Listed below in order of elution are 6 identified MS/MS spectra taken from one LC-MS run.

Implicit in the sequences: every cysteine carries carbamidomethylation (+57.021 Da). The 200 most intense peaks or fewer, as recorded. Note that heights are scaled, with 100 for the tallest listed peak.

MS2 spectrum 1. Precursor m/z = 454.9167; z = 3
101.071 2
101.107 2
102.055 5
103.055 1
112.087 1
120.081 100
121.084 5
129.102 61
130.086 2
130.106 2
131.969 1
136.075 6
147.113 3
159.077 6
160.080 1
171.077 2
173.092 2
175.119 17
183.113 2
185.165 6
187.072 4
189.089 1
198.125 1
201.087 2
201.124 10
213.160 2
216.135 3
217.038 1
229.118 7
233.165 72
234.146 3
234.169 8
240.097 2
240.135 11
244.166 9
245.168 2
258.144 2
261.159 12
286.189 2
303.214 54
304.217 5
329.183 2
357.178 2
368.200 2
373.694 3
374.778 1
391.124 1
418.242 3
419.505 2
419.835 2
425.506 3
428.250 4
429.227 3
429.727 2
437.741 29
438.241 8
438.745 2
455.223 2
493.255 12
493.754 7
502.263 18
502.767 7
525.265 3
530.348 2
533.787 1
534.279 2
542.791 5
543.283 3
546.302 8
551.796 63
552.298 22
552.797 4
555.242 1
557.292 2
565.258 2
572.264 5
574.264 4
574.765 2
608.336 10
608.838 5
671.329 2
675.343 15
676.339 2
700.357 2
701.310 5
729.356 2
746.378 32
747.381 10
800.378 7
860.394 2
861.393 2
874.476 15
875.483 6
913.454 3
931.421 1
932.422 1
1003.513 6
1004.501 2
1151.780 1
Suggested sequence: FIVEKAEQDKR 99%
Labelled peaks:
y1: 175.119
y2: 303.214
y3: 418.242
y4: 546.302
y5: 675.343
y6: 746.378
y6 2+: 373.694
y7: 874.476
y7 2+: 437.741
y8: 1003.513
y8 2+: 502.263
y9 2+: 551.796
y9 3+: 368.200
y10 2+: 608.336
b2: 261.159
y2-NH3: 286.189
y6-NH3: 729.356
y7-NH3 2+: 429.227
y8-H2O 2+: 493.255
y9-H2O 2+: 542.791
y9-NH3 2+: 543.283
a2: 233.165
int. AE-CO: 173.092
int. IV-CO: 185.165
int. AE: 201.087
int. VE-CO: 201.124
int. IV: 213.160
int. VE: 229.118
int. EK-H2O: 240.135
int. EK: 258.144
int. EKA: 329.183
int. VEKA: 428.250
imm(Q): 101.071
imm(K): 101.107
imm(E): 102.055
imm(R-NH3): 112.087
imm(F): 120.081
imm(F) 13C: 121.084
a2 13C: 234.169
y2 13C: 304.217
y7-NH3 2+ 13C: 429.727
y7 2+ 13C: 438.241
y7 2+ 13C2: 438.745
y8-H2O 2+ 13C: 493.754
y8 2+ 13C: 502.767
y9 2+ 13C: 552.298
y9 2+ 13C2: 552.797
y10 2+ 13C: 608.838
y6 13C: 747.381
y7 13C: 875.483

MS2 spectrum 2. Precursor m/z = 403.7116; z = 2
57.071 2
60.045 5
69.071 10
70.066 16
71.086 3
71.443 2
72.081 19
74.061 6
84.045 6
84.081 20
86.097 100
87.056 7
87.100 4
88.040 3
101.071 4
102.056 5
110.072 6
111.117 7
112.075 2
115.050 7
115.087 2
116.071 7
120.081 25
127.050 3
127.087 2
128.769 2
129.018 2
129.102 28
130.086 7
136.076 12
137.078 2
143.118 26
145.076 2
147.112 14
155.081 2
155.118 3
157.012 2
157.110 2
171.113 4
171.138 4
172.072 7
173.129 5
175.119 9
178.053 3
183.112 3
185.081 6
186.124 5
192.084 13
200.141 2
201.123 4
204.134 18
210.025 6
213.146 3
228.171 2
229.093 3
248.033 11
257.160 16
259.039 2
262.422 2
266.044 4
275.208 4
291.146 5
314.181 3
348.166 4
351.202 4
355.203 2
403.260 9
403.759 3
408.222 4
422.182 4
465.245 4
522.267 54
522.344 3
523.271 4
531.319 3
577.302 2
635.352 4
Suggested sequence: GGGIGGGFGK 99%
Labelled peaks:
y1: 147.112
y2: 204.134
y3: 351.202
y4: 408.222
y5: 465.245
y6: 522.267
y7: 635.352
b2: 115.050
b3: 172.072
y1-H2O: 129.102
y1-NH3: 130.086
y2-H2O: 186.124
a2: 87.056
int. GI-CO: 143.118
int. GI: 171.113
imm(K-NH3): 84.081
imm(L/I): 86.097
imm(F): 120.081
imm(L/I) 13C: 87.100
y6 13C: 523.271

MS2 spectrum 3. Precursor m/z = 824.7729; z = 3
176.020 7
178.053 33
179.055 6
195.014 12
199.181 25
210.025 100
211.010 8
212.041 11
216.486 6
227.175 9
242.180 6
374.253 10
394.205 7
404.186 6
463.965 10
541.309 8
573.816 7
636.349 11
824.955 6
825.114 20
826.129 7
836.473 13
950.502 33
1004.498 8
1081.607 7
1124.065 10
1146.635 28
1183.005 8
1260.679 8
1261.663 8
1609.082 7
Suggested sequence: LIGDAAKNQVAMNPVNTVFDAKR 90%
Labelled peaks:
y3: 374.253
y5: 636.349
y7: 836.473
y8: 950.502
y10: 1146.635
y10 2+: 573.816
y11: 1260.679
b2: 227.175
b11: 1081.607
b11 2+: 541.309
a2: 199.181

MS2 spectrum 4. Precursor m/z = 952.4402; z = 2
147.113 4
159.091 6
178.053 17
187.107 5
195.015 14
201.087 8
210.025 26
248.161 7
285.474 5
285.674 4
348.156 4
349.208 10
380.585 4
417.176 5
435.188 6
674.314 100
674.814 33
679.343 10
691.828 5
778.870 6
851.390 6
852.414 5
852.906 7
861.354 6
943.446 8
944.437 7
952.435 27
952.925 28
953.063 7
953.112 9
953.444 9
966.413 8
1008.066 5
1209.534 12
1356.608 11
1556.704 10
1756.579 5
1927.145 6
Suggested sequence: EAFSLFDKDGDGCITTK 99%
Labelled peaks:
y1: 147.113
y2: 248.161
y3: 349.208
y6: 679.343
y8: 851.390
y9: 966.413
y11: 1209.534
y12: 1356.608
y14: 1556.704
y14 2+: 778.870
b2: 201.087
b3: 348.156
b4: 435.188
b4-H2O: 417.176
prec-H2O 2+: 943.446
prec 2+: 952.435

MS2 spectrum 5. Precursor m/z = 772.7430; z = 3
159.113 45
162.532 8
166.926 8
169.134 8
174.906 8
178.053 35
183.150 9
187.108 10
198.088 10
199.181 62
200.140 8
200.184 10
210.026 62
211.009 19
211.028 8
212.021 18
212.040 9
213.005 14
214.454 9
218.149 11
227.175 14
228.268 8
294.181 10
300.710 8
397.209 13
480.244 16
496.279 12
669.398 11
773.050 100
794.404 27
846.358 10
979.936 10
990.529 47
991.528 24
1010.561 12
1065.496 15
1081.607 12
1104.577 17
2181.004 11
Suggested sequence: LIGDAAKNQVAMNPVNTVFDAK 90%
Labelled peaks:
y2: 218.149
y4: 480.244
y7: 794.404
y9: 990.529
y10: 1104.577
b2: 227.175
b7: 669.398
b10: 1010.561
b11: 1081.607
y2-H2O: 200.140
a2: 199.181
a2 13C: 200.184
y9 13C: 991.528

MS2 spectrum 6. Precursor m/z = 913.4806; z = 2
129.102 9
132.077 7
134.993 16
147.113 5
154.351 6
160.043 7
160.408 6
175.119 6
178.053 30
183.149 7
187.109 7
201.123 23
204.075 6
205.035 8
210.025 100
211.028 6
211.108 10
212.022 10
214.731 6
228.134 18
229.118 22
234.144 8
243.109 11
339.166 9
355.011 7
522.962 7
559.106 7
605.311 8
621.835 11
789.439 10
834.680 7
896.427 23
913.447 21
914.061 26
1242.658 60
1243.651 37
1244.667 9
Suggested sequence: EVINQPLQDALEELSK 90%
Labelled peaks:
y1: 147.113
y2: 234.144
y5: 605.311
y7: 789.439
y11: 1242.658
y11 2+: 621.835
b2: 229.118
y1-H2O: 129.102
b2-H2O: 211.108
a2: 201.123
y11 13C: 1243.651

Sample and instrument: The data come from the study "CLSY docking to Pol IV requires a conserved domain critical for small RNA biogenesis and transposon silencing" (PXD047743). Source species: Arabidopsis thaliana. Immunoprecipitation and mass spectrometry of Pol IV complexes from Arabidopsis flowers. NRPD1-3xFLAG variants (wild type, CYC to AAA, YPMF to AAAA) were expressed in nrpd1-3 mutants to test association with CLSY proteins. Non-transgenic wild type controls were used for CLSY IPs. Sample details: material: flowers, immunoprecipitated. The sample was digested using trypsin. Data acquired on Q Exactive.